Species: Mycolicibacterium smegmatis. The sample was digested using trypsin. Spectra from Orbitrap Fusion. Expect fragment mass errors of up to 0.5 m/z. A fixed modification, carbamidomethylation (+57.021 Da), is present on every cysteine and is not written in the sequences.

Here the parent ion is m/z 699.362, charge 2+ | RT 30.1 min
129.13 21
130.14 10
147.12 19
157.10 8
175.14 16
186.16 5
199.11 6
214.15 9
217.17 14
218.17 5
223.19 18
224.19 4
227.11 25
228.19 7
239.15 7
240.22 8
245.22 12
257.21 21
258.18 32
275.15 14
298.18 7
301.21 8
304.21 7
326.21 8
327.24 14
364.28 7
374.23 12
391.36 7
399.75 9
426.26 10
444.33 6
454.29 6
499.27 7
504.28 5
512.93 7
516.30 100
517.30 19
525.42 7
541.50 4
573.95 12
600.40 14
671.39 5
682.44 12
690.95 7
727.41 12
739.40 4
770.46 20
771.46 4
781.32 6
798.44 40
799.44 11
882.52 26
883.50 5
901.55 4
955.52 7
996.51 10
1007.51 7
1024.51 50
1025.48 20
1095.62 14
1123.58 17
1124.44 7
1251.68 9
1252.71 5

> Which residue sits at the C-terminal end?
Lysine (K)

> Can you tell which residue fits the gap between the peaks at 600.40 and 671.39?
gap=70.99; residue=alanine (A); residue mass=71.04

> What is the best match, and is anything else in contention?
RFPDPNAPEVQK
Confidence in the match: almost certain, 99%
Runners-up: nothing close

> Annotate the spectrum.
| m/z | ion |
|---|---|
| 129.13 | a1+ or y1-H2O+ |
| 147.12 | y1+ |
| 257.21 | y2-H2O+ |
| 258.18 | y2-NH3+ |
| 275.15 | y2+ |
| 304.21 | b2+ |
| 327.24 | y6-H2O++ |
| 364.28 | b6++ |
| 374.23 | y3+ |
| 399.75 | b7++ |
| 499.27 | b4-NH3+ |
| 516.30 | b4+ |
| 517.30 | b4+ isotope |
| 600.40 | y5+ |
| 671.39 | y6+ |
| 727.41 | b6+ |
| 770.46 | a7+ |
| 781.32 | b7-NH3+ |
| 798.44 | b7+ |
| 799.44 | b7+ isotope |
| 882.52 | y8+ |
| 883.50 | y8+ isotope |
| 996.51 | a9+ |
| 1007.51 | b9-NH3+ |
| 1024.51 | b9+ |
| 1025.48 | b9+ isotope |
| 1095.62 | a10+ |
| 1123.58 | b10+ |
| 1124.44 | b10+ isotope |
| 1251.68 | b11+ |
| 1252.71 | b11+ isotope |